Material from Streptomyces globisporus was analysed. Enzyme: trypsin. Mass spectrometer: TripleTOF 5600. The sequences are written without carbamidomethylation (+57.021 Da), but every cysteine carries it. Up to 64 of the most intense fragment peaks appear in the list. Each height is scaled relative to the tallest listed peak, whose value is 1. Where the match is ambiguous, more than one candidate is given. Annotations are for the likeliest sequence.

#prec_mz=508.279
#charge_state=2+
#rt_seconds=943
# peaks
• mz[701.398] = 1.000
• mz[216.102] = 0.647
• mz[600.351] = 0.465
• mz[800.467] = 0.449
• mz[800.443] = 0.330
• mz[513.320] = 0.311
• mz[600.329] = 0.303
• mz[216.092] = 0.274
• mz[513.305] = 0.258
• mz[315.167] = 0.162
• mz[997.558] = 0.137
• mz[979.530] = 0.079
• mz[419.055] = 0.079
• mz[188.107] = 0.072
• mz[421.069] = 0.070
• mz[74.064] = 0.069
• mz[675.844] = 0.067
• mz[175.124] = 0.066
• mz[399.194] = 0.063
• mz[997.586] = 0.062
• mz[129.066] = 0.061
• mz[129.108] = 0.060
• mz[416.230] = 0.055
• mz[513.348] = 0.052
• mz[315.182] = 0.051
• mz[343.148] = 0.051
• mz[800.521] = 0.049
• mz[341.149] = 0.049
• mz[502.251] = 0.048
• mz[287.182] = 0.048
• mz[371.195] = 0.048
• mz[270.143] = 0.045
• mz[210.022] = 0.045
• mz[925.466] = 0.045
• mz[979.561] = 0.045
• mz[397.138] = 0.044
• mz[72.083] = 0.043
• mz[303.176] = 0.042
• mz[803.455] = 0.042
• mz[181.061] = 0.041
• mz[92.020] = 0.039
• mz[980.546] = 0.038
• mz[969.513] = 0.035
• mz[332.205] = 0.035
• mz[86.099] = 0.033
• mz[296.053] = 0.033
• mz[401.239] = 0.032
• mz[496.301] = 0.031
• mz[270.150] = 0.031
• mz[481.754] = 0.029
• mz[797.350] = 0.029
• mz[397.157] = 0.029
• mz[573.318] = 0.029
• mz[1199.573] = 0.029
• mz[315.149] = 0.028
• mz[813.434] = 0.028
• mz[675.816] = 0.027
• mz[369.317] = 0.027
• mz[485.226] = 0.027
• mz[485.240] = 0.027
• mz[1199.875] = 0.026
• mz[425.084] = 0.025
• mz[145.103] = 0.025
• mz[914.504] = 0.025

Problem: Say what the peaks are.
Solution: {"y3+ +AGR": 303.176, "y5+ +PL": 513.320, "y6+ +S": 600.351, "y7+ +T": 701.398, "y8+ +V": 800.467, "y9+ +N": 914.504, "b2+ +TN": 216.102, "b3+ +V": 315.167, "b4-NH3+": 399.194, "b5-H2O+": 485.240, "a2+": 188.107, "internal-AG": 129.066, "V immonium": 72.083, "L/I immonium": 86.099}

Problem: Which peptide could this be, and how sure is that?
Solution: TNVTSPLAGR [confident]

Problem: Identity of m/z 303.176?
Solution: Peak m/z 303.176 -> y3+: the last 3 residues (AGR), charge 1+.

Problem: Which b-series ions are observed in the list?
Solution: b2 and b3.